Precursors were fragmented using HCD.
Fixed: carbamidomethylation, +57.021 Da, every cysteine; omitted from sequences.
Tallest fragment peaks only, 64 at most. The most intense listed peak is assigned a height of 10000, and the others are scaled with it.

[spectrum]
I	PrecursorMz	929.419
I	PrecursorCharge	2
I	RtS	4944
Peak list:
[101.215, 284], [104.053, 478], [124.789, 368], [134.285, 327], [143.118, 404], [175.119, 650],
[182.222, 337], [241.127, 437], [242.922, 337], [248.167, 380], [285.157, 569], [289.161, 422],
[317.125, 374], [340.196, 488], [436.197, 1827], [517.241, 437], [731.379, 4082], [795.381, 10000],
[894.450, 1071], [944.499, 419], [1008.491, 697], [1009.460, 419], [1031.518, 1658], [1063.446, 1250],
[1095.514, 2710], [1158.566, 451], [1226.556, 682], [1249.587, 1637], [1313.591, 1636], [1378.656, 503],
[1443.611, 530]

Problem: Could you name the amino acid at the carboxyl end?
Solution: R (arginine).

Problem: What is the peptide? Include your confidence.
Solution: VAGGMESMSNVPYVM[Oxidation]NR
Conf.: high, 99%

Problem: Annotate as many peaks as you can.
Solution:
175.119 y(1)+
289.161 y(2)+
436.197 y(3)+
795.381 y(6)+
894.450 y(7)+
1008.491 y(8)+
1095.514 y(9)+
1226.556 y(10)+
1313.591 y(11)+
285.157 b(4)+
1063.446 b(11)+
731.379 y(6)-CH4SO+
944.499 y(8)-CH4SO+
1031.518 y(9)-CH4SO+
143.118 a(2)+
317.125 internal AGGM
104.053 imm M

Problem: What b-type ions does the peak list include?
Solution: b4 and b11.